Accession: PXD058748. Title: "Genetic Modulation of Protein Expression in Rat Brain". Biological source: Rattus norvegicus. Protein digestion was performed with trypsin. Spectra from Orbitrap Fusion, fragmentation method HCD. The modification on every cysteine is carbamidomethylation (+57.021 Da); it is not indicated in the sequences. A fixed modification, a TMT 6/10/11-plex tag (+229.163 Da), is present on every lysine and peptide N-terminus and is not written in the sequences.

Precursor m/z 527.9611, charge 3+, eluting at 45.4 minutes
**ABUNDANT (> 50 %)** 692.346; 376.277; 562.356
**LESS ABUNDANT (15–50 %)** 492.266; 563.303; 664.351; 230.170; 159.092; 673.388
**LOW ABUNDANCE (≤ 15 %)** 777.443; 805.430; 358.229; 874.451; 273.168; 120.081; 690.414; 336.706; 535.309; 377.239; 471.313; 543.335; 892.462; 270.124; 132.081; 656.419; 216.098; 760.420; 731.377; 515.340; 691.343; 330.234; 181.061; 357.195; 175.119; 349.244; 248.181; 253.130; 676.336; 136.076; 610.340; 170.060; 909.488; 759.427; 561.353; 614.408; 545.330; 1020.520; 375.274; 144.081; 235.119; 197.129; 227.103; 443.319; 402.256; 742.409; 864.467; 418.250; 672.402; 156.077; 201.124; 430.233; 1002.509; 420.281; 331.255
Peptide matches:
* FDAEISQWK [99%]
Modifications: only the fixed ones
Molecular formula: C68[13C]8H114N14[15N]2O20
Theoretical neutral mass: 1580.8604 Da
Error: +0.7 ppm
Bonds covered: 8 of 8
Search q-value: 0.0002
Protein's organism: Rattus norvegicus
Precursor neutral mass: 1580.861 Da
Residues the ladder does not order: none
Assigned peaks: {"120.081": "imm F", "159.092": "imm W", "201.124": "internal-IS", "216.098": "internal-SQ", "230.170": "cleaved tag", "273.168": "y2-NH3++", "349.244": "a1", "376.277": "y1", "377.239": "b1", "492.266": "b2", "535.309": "a3", "545.330": "y2-NH3", "562.356": "y2", "563.303": "b3", "664.351": "a4", "672.402": "y3-H2O", "673.388": "y3-NH3", "690.414": "y3", "692.346": "b4", "760.420": "y4-NH3", "777.443": "y4", "805.430": "b5", "864.467": "a6", "874.451": "b6-H2O", "892.462": "b6", "1002.509": "b7-H2O", "1020.520": "b7"}